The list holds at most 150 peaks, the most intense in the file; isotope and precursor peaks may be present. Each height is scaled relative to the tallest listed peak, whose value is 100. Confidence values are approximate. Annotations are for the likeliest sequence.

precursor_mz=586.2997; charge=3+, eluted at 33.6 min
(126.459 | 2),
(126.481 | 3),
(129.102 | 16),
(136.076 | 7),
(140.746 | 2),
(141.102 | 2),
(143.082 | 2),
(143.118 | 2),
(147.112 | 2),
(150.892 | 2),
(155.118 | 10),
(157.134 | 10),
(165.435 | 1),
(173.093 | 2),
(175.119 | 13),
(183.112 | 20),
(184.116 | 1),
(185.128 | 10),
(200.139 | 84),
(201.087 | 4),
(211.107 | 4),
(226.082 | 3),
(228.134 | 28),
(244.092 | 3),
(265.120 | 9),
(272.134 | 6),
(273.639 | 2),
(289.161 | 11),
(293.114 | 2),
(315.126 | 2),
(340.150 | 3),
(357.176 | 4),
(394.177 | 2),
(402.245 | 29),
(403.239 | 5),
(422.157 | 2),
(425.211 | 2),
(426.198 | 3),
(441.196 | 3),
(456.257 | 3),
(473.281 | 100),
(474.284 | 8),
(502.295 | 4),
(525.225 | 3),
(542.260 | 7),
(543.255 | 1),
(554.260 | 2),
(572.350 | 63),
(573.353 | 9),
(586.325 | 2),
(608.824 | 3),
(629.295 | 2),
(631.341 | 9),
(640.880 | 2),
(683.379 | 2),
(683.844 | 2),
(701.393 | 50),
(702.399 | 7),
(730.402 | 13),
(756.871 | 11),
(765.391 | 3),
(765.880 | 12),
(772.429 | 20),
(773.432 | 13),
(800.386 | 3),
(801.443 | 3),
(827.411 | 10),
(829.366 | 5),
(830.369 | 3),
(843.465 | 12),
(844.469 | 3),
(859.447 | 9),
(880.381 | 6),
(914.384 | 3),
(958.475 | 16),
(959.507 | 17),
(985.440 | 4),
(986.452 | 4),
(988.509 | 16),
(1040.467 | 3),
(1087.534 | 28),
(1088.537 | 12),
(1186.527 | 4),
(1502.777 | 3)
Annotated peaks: 473.281 (y4), 200.139 (a2), 572.350 (y5), 701.393 (y6), 402.245 (y3), 1087.534 (y10), 228.134 (b2), 772.429 (y7), 175.119 (y1), 773.432 (y7 isotope), 1088.537 (y10 isotope), 843.465 (y8), 756.871 (y14-NH3^2+), 289.161 (y2), 573.353 (y5 isotope), 474.284 (y4 isotope), 702.399 (y6 isotope), 542.260 (b5), 272.134 (y2-NH3), 211.107 (b2-NH3), 201.087 (internal AE), 357.176 (b3), 456.257 (y4-NH3), 226.082 (internal EN-H2O), 844.469 (y8 isotope), 340.150 (b3-NH3), 244.092 (internal EN), 525.225 (b5-NH3), 683.379 (y6-H2O), 173.093 (internal AE-CO), 143.082 (internal AA)
Ranking:
  NLENAKEDAAEVALNR - high, 99%
PTMs: none; Theoretical neutral mass: 1755.8751 Da; Mass error: +1.2 ppm; Share of listed intensity explained: 66%; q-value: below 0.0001; Source protein: DRBM domain-containing protein (SMACR_03440, A0A8S8ZMS5); Residues: 57-72; Protein's organism: Sordaria macrospora; Residues whose order the peaks leave open: N1-L2, N4-A5, E7-D8
Probable co-eluting peptide: LAEEVEVVER, charge 2, m/z 586.81; its peaks: 185.128 (b2), 502.295 (y4), 631.341 (y5), 730.402 (y6), 859.447 (y7)

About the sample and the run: The sample under study is from Sordaria macrospora. Conditions of this sample: strain: R19027 (wild type); genotype: wild type; genome: PRJNA391581; material: mycelium; time: 7 days; medium: BMM liquid medium; method: trypsin digestion, pH 8. Proteins were digested with trypsin.